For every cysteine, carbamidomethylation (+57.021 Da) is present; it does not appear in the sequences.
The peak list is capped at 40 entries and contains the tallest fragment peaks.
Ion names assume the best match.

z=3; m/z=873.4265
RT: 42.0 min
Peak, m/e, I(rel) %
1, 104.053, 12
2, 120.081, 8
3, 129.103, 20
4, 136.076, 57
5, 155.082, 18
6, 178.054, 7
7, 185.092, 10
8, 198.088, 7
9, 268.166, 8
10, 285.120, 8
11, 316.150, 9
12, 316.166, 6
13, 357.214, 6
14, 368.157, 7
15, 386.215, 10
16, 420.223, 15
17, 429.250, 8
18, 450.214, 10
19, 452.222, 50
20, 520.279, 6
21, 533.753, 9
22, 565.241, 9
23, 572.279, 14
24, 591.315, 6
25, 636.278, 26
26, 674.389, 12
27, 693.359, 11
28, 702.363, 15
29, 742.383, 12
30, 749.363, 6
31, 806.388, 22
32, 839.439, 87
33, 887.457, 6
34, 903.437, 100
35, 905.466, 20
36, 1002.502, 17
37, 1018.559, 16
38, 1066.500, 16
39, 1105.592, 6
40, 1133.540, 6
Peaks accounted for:
ion	m/z
y3	450.214
y4	565.241
y5	636.278
y6	749.363
y7	806.388
y8	903.437
y8²⁺	452.222
y9	1066.500
y9²⁺	533.753
b3	357.214
b4	520.279
b5	591.315
b8	905.466
b9	1018.559
b10	1105.592
y3-CH4SO	386.215
y5-CH4SO	572.279
y7-CH4SO	742.383
y8-CH4SO	839.439
y8-CH4SO²⁺	420.223
y9-CH4SO	1002.502
y10-CH4SO	1133.540
b8-H2O	887.457
b14-H2O²⁺	702.363
int PG	155.082
int PGI	268.166
imm(M)	104.053
imm(Y)	136.076
Candidate: KDLYANTVLSGGTTMYPGIADRM(+15.99)Q [very high]
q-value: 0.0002 | Measured neutral mass: 2617.258 Da | Order not fixed by the main ion series: K1-L3, N6-V8, G11-M15, R22-Q24

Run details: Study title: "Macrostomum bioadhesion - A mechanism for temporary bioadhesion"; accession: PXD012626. Sample organism: Macrostomum lignano. Sample conditions: strain: DV1; material: tail tissue; extract: deglycosylated. The enzyme used for digestion was Lys-N. The instrument in this experiment was Q Exactive; ions were fragmented by HCD.